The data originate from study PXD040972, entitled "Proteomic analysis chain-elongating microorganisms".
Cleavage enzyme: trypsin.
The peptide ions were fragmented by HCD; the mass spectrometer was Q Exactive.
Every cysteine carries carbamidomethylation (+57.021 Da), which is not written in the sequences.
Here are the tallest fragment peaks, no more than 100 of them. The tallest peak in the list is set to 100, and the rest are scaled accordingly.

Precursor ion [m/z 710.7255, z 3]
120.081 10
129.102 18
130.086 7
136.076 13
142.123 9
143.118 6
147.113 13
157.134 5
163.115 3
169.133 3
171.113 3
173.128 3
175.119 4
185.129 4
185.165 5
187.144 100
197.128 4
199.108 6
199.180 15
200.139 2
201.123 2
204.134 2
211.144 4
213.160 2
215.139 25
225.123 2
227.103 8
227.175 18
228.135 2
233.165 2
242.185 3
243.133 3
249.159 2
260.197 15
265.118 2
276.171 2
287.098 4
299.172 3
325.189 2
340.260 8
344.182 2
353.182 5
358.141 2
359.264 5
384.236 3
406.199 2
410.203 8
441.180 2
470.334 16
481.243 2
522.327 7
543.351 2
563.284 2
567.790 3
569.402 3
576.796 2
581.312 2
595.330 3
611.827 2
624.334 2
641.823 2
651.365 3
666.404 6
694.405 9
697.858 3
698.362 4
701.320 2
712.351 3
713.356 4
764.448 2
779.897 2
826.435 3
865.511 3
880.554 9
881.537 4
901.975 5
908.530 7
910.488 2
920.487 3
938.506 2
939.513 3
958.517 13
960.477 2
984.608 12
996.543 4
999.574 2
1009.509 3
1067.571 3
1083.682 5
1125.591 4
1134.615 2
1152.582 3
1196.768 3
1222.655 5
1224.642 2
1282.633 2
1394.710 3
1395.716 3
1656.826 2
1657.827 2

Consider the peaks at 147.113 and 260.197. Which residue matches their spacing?
Here the gap is 113.084, a match for leucine or isoleucine (L/I) with its residue mass of 113.084.

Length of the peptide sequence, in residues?
Its length is 20 residues.

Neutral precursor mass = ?
2129.155 Da, found by subtracting 1.00728 from the m/z and multiplying the difference by 3.

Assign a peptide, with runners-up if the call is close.
TIIGGRPGGVPEMTLEYVLK
Match confidence: 99%

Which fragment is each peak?
m/z 129.102: y1-H2O
m/z 130.086: y1-NH3
m/z 136.076: Imm-Y
m/z 143.118: internal-IG-CO
m/z 147.113: y1
m/z 171.113: internal-IG
m/z 185.165: internal-VL-CO
m/z 187.144: a2
m/z 197.128: b2-H2O
m/z 199.108: internal-PE-CO
m/z 199.180: internal-II-CO
m/z 213.160: internal-VL
m/z 215.139: b2
m/z 225.123: internal-LE-H2O
m/z 227.103: internal-PE
m/z 227.175: internal-II
m/z 228.135: internal-IGG
m/z 242.185: y2-H2O
m/z 243.133: internal-LE
m/z 260.197: y2
m/z 344.182: internal-TLE
m/z 358.141: internal-PEM
m/z 359.264: y3
m/z 384.236: internal-IGGR
m/z 406.199: internal-LEY
m/z 522.327: y4
m/z 611.827: y10(2+)
m/z 624.334: b13-H2O(2+)
m/z 651.365: y5
m/z 701.320: internal-PEMTLE
m/z 764.448: y6
m/z 865.511: y7
m/z 901.975: y17(2+)
m/z 908.530: b10
m/z 958.517: y18(2+)
m/z 996.543: y8
m/z 1125.591: y9
m/z 1134.615: b12

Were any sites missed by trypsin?
Missed sites: 0.

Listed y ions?
y1, y2, y3, y4, y5, y6, y7, y8, y9, y10, y17 and y18.

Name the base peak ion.
It is a2 at m/z 187.144: the first 2 residues (TI), charge 1+, minus CO.